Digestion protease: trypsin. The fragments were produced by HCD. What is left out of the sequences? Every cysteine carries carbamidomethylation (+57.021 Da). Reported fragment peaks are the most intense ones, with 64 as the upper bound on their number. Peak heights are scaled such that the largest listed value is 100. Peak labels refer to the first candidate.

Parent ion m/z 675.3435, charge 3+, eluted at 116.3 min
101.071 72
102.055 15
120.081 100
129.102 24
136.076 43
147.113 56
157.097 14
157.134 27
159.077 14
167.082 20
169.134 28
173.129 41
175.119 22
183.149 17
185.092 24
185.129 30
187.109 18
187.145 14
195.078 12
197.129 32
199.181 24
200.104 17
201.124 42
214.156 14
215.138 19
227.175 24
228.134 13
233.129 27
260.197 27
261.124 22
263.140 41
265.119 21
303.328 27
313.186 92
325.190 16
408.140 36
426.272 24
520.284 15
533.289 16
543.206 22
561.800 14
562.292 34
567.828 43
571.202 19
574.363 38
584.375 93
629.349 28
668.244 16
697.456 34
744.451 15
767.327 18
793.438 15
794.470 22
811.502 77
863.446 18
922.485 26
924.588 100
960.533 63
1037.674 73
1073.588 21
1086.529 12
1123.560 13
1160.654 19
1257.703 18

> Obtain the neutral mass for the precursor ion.
That works out to 2023.009 Da: (m/z − 1.00728) × 3.

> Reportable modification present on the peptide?
No, none.

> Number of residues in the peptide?
It has 17 residues.

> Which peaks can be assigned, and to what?
960.533 y8; 147.113 y1; 136.076 immonium Y; 408.140 b3; 629.349 y11++; 260.197 y2; 129.102 y1-H2O; 543.206 a4; 265.119 a2; 1073.588 y9; 571.202 b4; 1160.654 y10; 767.327 b6; 1257.703 y11; 668.244 b5; 744.451 y6; 102.055 immonium E; 187.145 y3++

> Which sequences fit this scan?
YEDYPVPSISEEELLIK
P(correct): 0.99

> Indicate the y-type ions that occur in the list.
y1, y2, y3, y6, y8, y9, y10 and y11.

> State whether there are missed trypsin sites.
There are none.

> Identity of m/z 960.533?
The peak at m/z 960.533 is the ion y8, which here means the last 8 residues (SEEELLIK), charge 1+.

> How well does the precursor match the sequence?
With a calculated m/z of 675.3419, the error comes to +2.4 ppm.